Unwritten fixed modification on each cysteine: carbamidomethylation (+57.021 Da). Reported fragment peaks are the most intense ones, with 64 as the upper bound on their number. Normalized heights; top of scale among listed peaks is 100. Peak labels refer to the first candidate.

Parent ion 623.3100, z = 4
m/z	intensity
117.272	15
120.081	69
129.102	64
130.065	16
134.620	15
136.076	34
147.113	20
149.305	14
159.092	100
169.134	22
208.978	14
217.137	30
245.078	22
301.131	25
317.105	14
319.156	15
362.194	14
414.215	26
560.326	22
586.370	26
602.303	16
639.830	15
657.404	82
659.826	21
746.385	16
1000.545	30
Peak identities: 147.11 [y1 +K], 560.33 [y4 +AWR], 602.30 [y9^2+], 659.83 [y10^2+ +D], 301.13 [b2 +HY], 414.22 [b3 +L], 129.10 [y1-18], 136.08 [imm(Y)], 159.09 [imm(W)]
Best hit: HYLLSQGWWDEEQEKAWRK at M+1
Conf.: very likely
Chemical formula: C115H161N31O32
Calculated monoisotopic mass: 2488.1924 Da
Intensity explained: 43%
Cleavages seen: 6 of 18
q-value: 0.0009
Protein: 2-oxoisovalerate dehydrogenase subunit alpha, mitochondrial (BCKDHA, P12694)
Location: 366-384
Organism: Homo sapiens
Precursor neutral mass: 2489.211 Da (M+1 peak)

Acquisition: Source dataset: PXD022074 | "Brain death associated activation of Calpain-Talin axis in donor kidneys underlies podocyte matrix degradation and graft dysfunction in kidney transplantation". Sampled organism(s): Homo sapiens. Sample conditions: run type: fraction series; material: kidney cortex biopsy, pooled; fraction: gel slice 14. Digestion protease: trypsin. Analysis was carried out on Q Exactive HF.